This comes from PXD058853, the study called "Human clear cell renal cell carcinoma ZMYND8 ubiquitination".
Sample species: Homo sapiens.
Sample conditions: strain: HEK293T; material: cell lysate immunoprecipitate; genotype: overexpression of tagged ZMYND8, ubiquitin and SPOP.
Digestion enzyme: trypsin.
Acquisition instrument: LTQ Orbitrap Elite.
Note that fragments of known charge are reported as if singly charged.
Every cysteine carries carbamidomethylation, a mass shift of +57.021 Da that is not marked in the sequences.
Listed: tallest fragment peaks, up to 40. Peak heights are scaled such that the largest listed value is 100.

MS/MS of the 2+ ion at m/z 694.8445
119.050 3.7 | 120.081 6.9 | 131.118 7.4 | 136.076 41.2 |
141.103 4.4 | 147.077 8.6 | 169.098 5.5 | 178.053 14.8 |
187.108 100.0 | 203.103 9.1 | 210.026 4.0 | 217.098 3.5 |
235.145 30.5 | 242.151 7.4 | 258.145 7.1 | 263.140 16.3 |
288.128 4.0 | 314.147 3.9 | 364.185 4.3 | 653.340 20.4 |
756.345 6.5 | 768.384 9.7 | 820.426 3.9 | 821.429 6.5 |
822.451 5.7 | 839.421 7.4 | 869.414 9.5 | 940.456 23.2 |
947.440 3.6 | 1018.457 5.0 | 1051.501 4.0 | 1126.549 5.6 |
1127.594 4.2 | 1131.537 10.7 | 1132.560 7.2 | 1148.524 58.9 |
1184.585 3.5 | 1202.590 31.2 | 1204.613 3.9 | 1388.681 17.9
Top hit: VYTADPYHALAPA
How sure: 99%
Next best: nothing close
Modifications: none; Molecular formula: C65H93N15O19; Share of listed intensity explained: 57%; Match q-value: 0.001; From protein: RNA binding protein fox-1 homolog 2 (RBFOX2, O43251); Residues: 356-368; Organism: Homo sapiens; Specificity: one end was not made by the enzyme; Residues whose order the peaks leave open: V1-Y2, A4-H8, P12-A13
Peak identities: 187.108 [y2], 136.076 [imm Y], 1202.590 [b11], 235.145 [a2], 653.340 [int PYHALA], 1388.681 [prec], 263.140 [b2], 1131.537 [b10], 258.145 [y3], 1126.549 [y11], 169.098 [y2-H2O], 1018.457 [b9], 364.185 [b3], 947.440 [b8], 1184.585 [b11-H2O]